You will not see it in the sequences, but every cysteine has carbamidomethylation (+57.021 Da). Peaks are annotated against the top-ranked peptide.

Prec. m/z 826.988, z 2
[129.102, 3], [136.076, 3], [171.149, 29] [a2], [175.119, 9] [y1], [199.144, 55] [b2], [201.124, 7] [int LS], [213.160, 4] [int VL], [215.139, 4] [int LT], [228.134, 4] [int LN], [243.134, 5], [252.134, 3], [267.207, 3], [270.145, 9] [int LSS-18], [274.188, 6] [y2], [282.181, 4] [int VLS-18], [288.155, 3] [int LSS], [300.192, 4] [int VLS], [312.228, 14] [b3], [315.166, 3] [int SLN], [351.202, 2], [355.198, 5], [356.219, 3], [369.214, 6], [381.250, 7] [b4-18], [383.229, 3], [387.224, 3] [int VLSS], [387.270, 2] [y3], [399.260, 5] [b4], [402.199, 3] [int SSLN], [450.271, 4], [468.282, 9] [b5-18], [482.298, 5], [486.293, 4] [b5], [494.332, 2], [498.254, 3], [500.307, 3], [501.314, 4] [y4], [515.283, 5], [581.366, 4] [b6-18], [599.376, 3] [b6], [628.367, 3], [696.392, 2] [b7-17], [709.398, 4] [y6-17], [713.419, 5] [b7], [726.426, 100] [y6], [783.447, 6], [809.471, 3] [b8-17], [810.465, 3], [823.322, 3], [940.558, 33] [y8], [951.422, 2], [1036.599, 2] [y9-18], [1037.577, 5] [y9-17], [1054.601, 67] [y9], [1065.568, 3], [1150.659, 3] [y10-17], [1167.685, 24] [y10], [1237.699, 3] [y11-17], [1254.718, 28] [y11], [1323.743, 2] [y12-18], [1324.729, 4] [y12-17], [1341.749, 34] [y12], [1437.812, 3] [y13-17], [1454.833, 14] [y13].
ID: VVLSSLNLTPQNIVR
Assignment confidence: high, 99%
Other candidates: nothing close
Modified residues: none
Elemental formula: C73H129N21O22
Calculated monoisotopic mass: 1651.9621 Da
Explained intensity: 87%
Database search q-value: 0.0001
Order taken from the database: L8-T9, P10-Q11

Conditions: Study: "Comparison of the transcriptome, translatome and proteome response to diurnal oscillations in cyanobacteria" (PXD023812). Taxonomy: Synechocystis sp. PCC 6803 substr. GT-I. The sample: strain: PCC 6803 substrain GT-I; material: cells; medium: BG-11; setting: turbidostat photobioreactor, artificial day-night light regime, 7% CO2. The protease here was trypsin. Fragment spectra were generated by HCD and measured on Q Exactive HF.